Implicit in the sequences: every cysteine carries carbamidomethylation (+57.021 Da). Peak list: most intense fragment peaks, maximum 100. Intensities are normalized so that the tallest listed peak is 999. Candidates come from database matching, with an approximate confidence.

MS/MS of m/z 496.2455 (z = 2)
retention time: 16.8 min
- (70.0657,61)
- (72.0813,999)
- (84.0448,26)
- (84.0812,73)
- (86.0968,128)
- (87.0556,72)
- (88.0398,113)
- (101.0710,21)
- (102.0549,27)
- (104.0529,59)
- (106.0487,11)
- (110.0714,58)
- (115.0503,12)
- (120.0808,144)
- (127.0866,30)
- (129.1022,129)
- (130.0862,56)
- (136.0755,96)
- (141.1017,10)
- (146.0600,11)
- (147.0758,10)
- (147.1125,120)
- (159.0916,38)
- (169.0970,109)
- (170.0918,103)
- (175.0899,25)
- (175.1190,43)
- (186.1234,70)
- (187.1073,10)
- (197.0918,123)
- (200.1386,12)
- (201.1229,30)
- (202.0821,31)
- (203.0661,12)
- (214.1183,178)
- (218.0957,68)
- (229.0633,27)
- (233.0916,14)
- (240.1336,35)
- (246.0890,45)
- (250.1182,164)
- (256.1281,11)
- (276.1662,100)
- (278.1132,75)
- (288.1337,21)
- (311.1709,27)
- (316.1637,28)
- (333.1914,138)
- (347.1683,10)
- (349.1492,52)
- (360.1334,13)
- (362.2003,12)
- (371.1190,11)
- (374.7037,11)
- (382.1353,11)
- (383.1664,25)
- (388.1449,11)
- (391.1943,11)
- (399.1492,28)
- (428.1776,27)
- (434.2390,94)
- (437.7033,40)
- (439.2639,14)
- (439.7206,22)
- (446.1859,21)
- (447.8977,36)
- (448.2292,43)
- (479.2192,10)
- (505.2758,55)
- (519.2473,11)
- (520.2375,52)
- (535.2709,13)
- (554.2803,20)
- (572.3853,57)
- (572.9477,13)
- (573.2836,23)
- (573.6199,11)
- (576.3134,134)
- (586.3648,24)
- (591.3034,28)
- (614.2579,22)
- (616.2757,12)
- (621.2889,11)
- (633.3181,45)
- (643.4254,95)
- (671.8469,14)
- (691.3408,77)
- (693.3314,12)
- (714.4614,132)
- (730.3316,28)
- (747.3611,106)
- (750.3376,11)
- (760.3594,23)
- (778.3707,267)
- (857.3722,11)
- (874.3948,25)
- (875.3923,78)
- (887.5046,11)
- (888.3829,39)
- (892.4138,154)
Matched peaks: y1+ +K at 147.1125, y2+ +W at 333.1914, y3+ +T at 434.2390, y4+ +A at 505.2758, y5+ +A at 576.3134, y6+ +D at 691.3408, y7+ +S at 778.3707, y8+ +N at 892.4138, b2+ +VN at 214.1183, y1-H2O+ at 129.1022, y1-NH3+ at 130.0862, y2-NH3+ at 316.1637, y7-H2O+ at 760.3594, y8-NH3+ at 875.3923, y8-H2O++ at 437.7033, b2-NH3+ at 197.0918, b4-NH3+ at 399.1492, a2+ at 186.1234, internal-NS at 202.0821, internal-SD at 203.0661, internal-TW at 288.1337, internal-NSDA at 388.1449, V immonium at 72.0813, K-NH3 immonium at 84.0812, N immonium at 87.0556, D immonium at 88.0398, W immonium at 159.0916
Match: VNSDAATWK
Chance of being right: 99%
Modified residues: none; Molecular formula: C43H66N12O15; Error: -0.6 ppm; Share of listed intensity explained: 53%; Bond coverage: 8 of 8; Species: Nezara viridula; Observed mass: 990.476 Da; Order taken from the database: none

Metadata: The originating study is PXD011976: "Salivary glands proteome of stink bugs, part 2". The biological source of the sample is Nezara viridula. Sample conditions: material: salivary glands; sex and stage: mature female; extract: soluble protein extract, trypsin digest. Digestion of the proteins employed trypsin. The data come from Q Exactive Plus.